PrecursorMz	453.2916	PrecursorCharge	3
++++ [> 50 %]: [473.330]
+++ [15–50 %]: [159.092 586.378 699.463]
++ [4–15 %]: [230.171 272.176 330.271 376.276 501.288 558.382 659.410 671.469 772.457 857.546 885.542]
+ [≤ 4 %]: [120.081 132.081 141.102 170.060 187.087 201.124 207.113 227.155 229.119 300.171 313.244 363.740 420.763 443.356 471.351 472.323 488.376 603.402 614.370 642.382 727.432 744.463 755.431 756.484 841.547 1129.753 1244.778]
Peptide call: IDK(+229.16)IWPK(+229.16) - 0.70; else LDK(+229.16)IWPK(+229.16) - 0.30
I/L variants: identical fragment masses.
Neutral mass: 1356.853 Da
Assignments (best match):
* 376.276 = y(1)
* 473.330 = y(2)
* 659.410 = y(3)
* 1129.753 = y(5)
* 1244.778 = y(6)
* 229.119 = b(2)
* 586.378 = b(3)
* 699.463 = b(4)
* 885.542 = b(5)
* 642.382 = y(3)-NH3
* 201.124 = a(2)
* 558.382 = a(3)
* 671.469 = a(4)
* 857.546 = a(5)
* 272.176 = internal IW-CO
* 300.171 = internal IW
* 443.356 = internal K(+229.16)I-CO
* 471.351 = internal K(+229.16)I
* 772.457 = internal DK(+229.16)IW
* 159.092 = immonium W
* 230.171 = intact tag

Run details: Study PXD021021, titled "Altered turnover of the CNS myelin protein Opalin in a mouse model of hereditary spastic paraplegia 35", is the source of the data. Sample source (organism): Mus musculus. The study asks how loss of fatty acid 2-hydroxylase (FA2H), the cause of spastic paraplegia 35, changes the protein make-up of central nervous system myelin. Brain myelin from wild-type and FA2H knockout mice aged 6, 13 and 17 months was compared by TMT-labelled quantitative proteomics. Sample details: material: brain myelin; mixed conditions: wild type and FA2H knockout at 6, 13 and 17 months. Peptides were produced with trypsin as the protease. Acquisition was done on LTQ Orbitrap Velos. These are deconvoluted peaks, so an ion of higher charge, the precursor included, can appear at its 1+ m/z.